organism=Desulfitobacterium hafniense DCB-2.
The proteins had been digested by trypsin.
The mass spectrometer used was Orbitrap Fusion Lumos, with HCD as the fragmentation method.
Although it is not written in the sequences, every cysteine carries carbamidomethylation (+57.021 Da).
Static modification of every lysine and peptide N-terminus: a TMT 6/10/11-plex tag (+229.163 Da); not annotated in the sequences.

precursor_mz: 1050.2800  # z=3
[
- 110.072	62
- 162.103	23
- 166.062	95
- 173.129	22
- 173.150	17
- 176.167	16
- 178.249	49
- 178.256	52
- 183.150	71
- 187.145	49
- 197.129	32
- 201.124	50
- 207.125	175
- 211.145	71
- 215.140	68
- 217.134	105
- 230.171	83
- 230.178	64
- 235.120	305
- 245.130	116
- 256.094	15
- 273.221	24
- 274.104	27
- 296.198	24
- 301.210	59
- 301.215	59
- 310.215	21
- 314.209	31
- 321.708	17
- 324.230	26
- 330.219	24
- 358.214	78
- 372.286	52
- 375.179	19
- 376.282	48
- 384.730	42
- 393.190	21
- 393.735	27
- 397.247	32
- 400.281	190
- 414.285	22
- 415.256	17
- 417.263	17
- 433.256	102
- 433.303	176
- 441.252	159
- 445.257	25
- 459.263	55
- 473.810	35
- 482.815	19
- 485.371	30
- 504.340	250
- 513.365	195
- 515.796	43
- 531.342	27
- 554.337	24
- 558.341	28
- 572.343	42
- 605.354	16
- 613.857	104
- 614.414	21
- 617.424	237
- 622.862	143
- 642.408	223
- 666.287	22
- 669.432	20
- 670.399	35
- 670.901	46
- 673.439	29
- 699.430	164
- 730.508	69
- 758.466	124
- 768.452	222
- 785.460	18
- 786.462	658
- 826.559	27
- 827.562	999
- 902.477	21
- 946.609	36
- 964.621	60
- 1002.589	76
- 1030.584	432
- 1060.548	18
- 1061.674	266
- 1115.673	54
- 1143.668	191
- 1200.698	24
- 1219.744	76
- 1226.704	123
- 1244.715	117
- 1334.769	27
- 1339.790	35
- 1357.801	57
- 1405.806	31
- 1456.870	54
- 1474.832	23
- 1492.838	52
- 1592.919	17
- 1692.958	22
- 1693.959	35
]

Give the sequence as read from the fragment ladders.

With a charge of 3+, the precursor at m/z 1050.2800 amounts to 3147.818 Da as a neutral molecule.

y series | from C-terminus | start H2O + H+ (19.018):
y1 376.282: +357.264 = K(+229.16)
y2 433.303: +57.021 = G
y3 504.340: +71.037 = A
y4 617.424: +113.084 = L/I
y5 730.508: +113.084 = L/I
y6 827.562: +97.054 = P
y7 964.621: +137.059 = H
y8 1061.674: +97.053 = P
y10 1219.744: +158.070 = a gap, perhaps A + S, or G + T
y11 1334.769: +115.025 = D
y12 1405.806: +71.037 = A
y13 1492.838: +87.032 = S
y15 1692.958: +200.120 = a gap, perhaps L/I + S, or T + V
Subtracting the last y ion from MH+: 1455.87 = a gap of unknown composition

In the b series, reading runs from the N-terminus and begins at a proton (1.007):
b1 301.210: +300.203 = A with the terminal +229.16
b2 400.281: +99.071 = V
b3 513.365: +113.084 = L/I
b4 642.408: +129.043 = E
b5 699.430: +57.022 = G
b6 786.462: +87.032 = S
b8 1030.584: +244.122 = a gap, perhaps F + P, or L/I + M
b9 1143.668: +113.084 = L/I
b10 1244.715: +101.047 = T
b11 1357.801: +113.086 = L/I
b12 1456.870: +99.069 = V

Together the steps give AVLEGS{244.122}LTLV{200.120}SAD{158.070}PHPLLAGK, with each open stretch written as its mass. L stands for leucine or isoleucine, which have the same mass.

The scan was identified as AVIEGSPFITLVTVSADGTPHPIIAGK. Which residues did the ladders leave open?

244.122 = PF (calculated 244.121)
200.120 = TV (calculated 200.116)
158.070 = GT (calculated 158.069)
The peptide's calculated mass is 3147.795 Da.

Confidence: 99%
Annotated peaks:
ion	m/z
y6	827.562
b6	786.462
b8	1030.584
internal-PH	235.120
y8	1061.674
y3	504.340
y4	617.424
b4	642.408
b6-H2O	768.452
b3	513.365
b9	1143.668
b2	400.281
y2	433.303
internal-PH-CO	207.125
b5	699.430
a6	758.466
b10-H2O	1226.704
b10	1244.715
internal-PF	245.130
internal-PF-CO	217.134
whole tag	230.171
internal-PFI	358.214
y10	1219.744
a8	1002.589
internal-PI-CO	183.150
internal-PI	211.145
y5	730.508
internal-IT	215.140
immonium H	110.072
y7	964.621
b1	301.210
b11	1357.801
internal-PFIT	459.263
b12	1456.870
a9	1115.673
y13	1492.838
a2	372.286
internal-VT	201.124
internal-IT-CO	187.145
y1	376.282
b11-H2O	1339.790
y15 13C	1693.959
internal-IT-H2O	197.129
internal-TLV	314.209
y12	1405.806
a3	485.371
internal-PHPII	558.341
y11	1334.769
internal-EGS	274.104
y8++	531.342
internal-PII	324.230
internal-PHPI	445.257
internal-TLV-H2O	296.198
y13-H2O	1474.832
y15	1692.958
internal-VT-CO	173.129
y6++	414.285
a4	614.414
internal-GTPH	393.190
y7++	482.815
internal-TLVT	415.256
internal-EGS-H2O	256.094